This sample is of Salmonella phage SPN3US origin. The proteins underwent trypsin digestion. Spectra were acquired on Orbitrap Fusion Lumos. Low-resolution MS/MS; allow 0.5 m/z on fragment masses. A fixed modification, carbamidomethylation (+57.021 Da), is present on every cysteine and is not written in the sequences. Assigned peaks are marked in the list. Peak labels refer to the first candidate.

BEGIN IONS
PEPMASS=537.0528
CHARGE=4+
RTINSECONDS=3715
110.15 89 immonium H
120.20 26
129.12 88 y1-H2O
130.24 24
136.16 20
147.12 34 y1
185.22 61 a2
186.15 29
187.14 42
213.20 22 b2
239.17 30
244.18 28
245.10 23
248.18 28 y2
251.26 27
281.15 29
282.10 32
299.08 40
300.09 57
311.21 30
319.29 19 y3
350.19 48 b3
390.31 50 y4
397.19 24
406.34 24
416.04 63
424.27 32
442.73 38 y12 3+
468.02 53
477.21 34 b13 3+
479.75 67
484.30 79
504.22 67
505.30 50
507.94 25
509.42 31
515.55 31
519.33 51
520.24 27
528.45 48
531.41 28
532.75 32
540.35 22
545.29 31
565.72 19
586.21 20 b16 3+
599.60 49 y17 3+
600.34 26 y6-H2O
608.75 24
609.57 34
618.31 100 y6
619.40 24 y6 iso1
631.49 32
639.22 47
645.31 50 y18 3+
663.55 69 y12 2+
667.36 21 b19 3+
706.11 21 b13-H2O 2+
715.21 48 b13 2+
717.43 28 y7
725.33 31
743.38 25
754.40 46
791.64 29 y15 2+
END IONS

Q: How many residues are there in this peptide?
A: It has 20 residues.

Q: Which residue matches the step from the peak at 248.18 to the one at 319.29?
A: The distance between the peaks is 71.11, which fits the residue mass of alanine (A), 71.04.

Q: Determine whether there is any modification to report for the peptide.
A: Yes. The peptide carries the following: oxidation on M10.

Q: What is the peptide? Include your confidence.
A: VLHTLAGKPM(ox)VQHVIDAATK
Estimated confidence: 0.99